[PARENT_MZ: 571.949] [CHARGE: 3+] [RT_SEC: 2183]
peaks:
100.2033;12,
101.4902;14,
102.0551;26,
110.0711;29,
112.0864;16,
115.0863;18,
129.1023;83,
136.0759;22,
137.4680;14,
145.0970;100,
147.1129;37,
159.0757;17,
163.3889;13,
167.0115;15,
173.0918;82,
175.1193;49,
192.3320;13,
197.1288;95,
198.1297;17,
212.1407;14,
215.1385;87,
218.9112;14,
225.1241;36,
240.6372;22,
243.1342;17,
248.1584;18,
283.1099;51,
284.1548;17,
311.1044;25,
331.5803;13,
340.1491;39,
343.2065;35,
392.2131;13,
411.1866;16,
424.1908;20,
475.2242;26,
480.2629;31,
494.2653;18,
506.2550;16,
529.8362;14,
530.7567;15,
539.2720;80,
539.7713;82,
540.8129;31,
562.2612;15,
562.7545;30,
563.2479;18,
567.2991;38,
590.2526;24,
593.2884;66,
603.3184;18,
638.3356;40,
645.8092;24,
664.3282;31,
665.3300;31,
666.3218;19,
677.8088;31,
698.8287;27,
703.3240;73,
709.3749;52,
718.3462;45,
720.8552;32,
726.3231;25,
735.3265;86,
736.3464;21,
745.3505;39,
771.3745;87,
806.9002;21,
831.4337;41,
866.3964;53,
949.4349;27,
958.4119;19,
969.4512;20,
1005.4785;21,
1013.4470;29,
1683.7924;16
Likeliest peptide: TATAERDPYAASHAPR
Confidence in the match: 99%
Modifications: none
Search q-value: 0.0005
Neutral mass: 1712.825 Da
Stretches of unproven order: A4-D7, P8-Y9, A14-P15
Peak assignments:
- imm E, 102.0551
- imm H, 110.0711
- imm R-NH3, 112.0864
- imm Y, 136.0759
- a2, 145.0970
- b2, 173.0918
- y1, 175.1193
- y4++, 240.6372
- y5++, 284.1548
- y3, 343.2065
- y4, 480.2629
- y5, 567.2991
- y6, 638.3356
- b13-NH3++, 677.8088
- y7, 709.3749
- y13++, 720.8552
- b7, 745.3505
- y14++, 771.3745
- y15++, 806.9002
- b9, 1005.4785

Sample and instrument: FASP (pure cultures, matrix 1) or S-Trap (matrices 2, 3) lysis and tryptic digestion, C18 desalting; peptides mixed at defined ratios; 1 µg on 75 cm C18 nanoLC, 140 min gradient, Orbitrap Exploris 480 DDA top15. The sample was digested using trypsin. Spectra were recorded on Orbitrap Exploris 480 using HCD fragmentation.